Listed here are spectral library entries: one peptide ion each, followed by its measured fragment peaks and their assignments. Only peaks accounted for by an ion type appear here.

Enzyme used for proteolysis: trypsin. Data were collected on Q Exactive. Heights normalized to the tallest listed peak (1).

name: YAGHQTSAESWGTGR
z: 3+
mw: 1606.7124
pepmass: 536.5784
mz: [136.0760, 158.0930, 159.0919, 175.1194, 195.0885, 207.1131, 232.1411, 235.1087, 266.1252, 274.1194, 333.1883, 373.1840, 390.2100, 401.1940, 429.1893, 557.2487, 576.2896, 658.2953, 663.3218, 727.3165, 745.3281, 792.3658, 945.4084, 1014.4274]
intensity: [0.779, 0.087, 0.712, 0.140, 0.093, 0.175, 0.037, 0.065, 0.083, 0.075, 0.114, 0.069, 1.000, 0.071, 0.093, 0.083, 0.309, 0.061, 0.374, 0.081, 0.038, 0.116, 0.076, 0.038]
ion: ["immonium Y", "y1-NH3", "immonium W", "y1", "GH internal", "a2", "y2", "b2", "HQ internal", "b3-H2O", "y3", "y4-NH3", "y4", "a4", "b4", "b5", "y5", "b6", "y6", "b7-H2O", "b7", "y7", "b9", "b10-H2O"]
Match confidence: 99%

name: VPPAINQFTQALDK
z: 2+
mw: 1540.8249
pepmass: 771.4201
mz: [120.0810, 129.1025, 130.0865, 141.1023, 147.1128, 169.0974, 169.1336, 195.1128, 197.1285, 244.1291, 262.1398, 266.1501, 301.1500, 337.2234, 365.2185, 375.2235, 379.2342, 446.2614, 524.2823, 673.3603, 675.3672, 721.8855, 822.4355, 950.4916, 1064.5404, 1177.6217, 1248.6632, 1345.7107]
intensity: [0.198, 0.207, 0.202, 0.108, 0.313, 0.124, 1.000, 0.080, 0.454, 0.082, 0.346, 0.107, 0.032, 0.081, 0.029, 0.117, 0.145, 0.089, 0.035, 0.047, 0.120, 0.302, 0.113, 0.081, 0.239, 0.082, 0.069, 0.718]
ion: ["immonium F", "y1-H2O", "y1-NH3", "PA-CO internal", "y1", "PA internal", "a2", "PP internal", "b2", "y2-H2O", "y2", "PPA internal", "TQA internal", "a4", "b4", "y3", "PPAI internal", "y4", "PAINQ internal", "y12(2+)", "y6", "y13(2+)", "y7", "y8", "y9", "y10", "y11", "y12"]
Match confidence: 99%

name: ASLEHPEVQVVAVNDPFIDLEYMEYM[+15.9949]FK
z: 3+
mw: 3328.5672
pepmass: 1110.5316
mz: [245.1285, 294.1812, 329.1451, 358.2123, 360.1551, 400.1827, 441.2170, 454.2294, 473.2394, 538.2620, 540.2827, 553.2983, 604.2800, 652.3678, 733.3204, 863.4260, 864.3616, 963.4260, 991.4830, 1027.4259, 1090.5524, 1156.4684, 1189.6198, 1205.5562, 1260.6572, 1269.5541, 1320.5836, 1321.5826, 1359.7266, 1384.5806, 1588.7932, 1677.7872, 1741.7700, 1856.8209]
intensity: [0.907, 0.532, 0.156, 0.247, 0.267, 0.204, 0.269, 0.137, 0.682, 0.230, 0.221, 0.147, 0.787, 0.164, 0.429, 0.217, 0.541, 0.188, 0.932, 0.297, 1.000, 0.258, 0.866, 0.172, 0.980, 0.277, 0.218, 0.271, 0.479, 0.307, 0.563, 0.191, 0.171, 0.151]
ion: ["PF internal", "y2", "VND internal", "PFI internal", "DPF internal", "AVND internal", "y3", "PEVQ internal", "DPFI internal", "b5", "y4-CH4SO", "PEVQV internal", "y4", "PEVQVV internal", "y5", "b8", "y6", "y7-CH4SO", "b9", "y7", "b10", "y8", "b11", "y9-CH4SO", "b12", "y9", "y10-CH4SO", "y10-CH4SO M+1", "b13", "y10", "b15", "y13-CH4SO", "y13", "y14"]
Match confidence: 99%

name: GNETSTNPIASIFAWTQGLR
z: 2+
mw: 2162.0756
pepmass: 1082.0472
mz: [172.0721, 175.1192, 231.0975, 284.0874, 345.2246, 574.3315, 760.4102, 831.4466, 978.5161, 1091.6005, 1178.6301, 1179.6326, 1249.6689, 1442.7887, 1459.8075, 1573.8478, 1674.8956]
intensity: [0.061, 0.075, 0.067, 0.060, 0.103, 0.092, 0.120, 0.124, 0.511, 0.114, 0.284, 0.314, 0.378, 0.065, 1.000, 0.082, 0.090]
ion: ["b2", "y1", "ET internal", "b3-NH3", "y3", "y5", "y6", "y7", "y8", "y9", "y10", "y10 M+1", "y11", "y13-NH3", "y13", "y14", "y15"]
Match confidence: 99%